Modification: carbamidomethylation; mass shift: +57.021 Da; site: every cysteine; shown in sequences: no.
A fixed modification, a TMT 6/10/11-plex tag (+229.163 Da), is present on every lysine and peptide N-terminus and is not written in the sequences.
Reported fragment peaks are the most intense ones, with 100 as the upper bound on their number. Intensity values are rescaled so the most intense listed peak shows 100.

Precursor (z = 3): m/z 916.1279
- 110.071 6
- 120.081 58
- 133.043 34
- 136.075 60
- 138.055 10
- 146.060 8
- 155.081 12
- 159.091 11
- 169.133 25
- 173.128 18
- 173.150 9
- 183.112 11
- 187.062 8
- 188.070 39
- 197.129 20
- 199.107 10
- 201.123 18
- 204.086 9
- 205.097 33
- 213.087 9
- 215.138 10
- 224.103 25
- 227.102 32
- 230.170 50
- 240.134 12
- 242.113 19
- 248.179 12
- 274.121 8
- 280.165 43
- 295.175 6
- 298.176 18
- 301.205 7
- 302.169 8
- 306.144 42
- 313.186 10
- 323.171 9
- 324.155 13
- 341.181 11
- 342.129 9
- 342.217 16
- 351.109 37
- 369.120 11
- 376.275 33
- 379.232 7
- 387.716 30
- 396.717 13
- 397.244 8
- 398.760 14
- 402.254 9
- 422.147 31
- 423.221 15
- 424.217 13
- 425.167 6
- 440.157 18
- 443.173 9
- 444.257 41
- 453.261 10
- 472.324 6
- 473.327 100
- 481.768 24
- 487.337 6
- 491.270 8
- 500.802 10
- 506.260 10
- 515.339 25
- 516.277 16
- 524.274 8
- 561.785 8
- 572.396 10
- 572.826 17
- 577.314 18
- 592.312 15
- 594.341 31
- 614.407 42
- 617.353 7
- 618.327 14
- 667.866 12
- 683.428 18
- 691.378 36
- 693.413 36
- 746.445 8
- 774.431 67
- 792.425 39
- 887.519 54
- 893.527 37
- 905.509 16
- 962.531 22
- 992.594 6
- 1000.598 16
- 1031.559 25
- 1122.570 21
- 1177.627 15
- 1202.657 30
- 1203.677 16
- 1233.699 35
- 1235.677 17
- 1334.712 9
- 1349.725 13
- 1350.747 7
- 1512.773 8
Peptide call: SSSTVTLGCLVSSYM[Oxidation]PEPVTVTW
Conf.: 0.70
Lower-ranked matches: SSSTVTLGCLVSSYMPEP[Oxidation]VTVTW - 0.10; SSSTVTLGCLVSSYMP[Oxidation]EPVTVTW - 0.10
Observed mass: 2745.362 Da
Marked peaks for the leading candidate: 205.097: y1, 306.144: y2, 506.260: y4, 491.270: b3, 592.312: b4, 691.378: b5, 792.425: b6, 905.509: b7, 962.531: b8, 1122.570: b9, 1334.712: b11, 774.431: b6-18, 280.165: PVT-18 internal, 298.176: PVT internal, 302.169: TVT internal, 324.155: PEP internal, 397.244: PVTV internal, 423.221: PEPV internal, 133.043: C(cam) immonium, 136.075: Y immonium, 159.091: W immonium, 230.170: whole tag

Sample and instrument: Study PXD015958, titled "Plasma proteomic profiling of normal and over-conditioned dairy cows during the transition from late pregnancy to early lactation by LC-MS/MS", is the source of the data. Taxonomy: Bos taurus. Recorded for this sample: strain: Holstein; material: blood plasma. Digestion enzyme: trypsin. Spectrometer: Q Exactive Plus.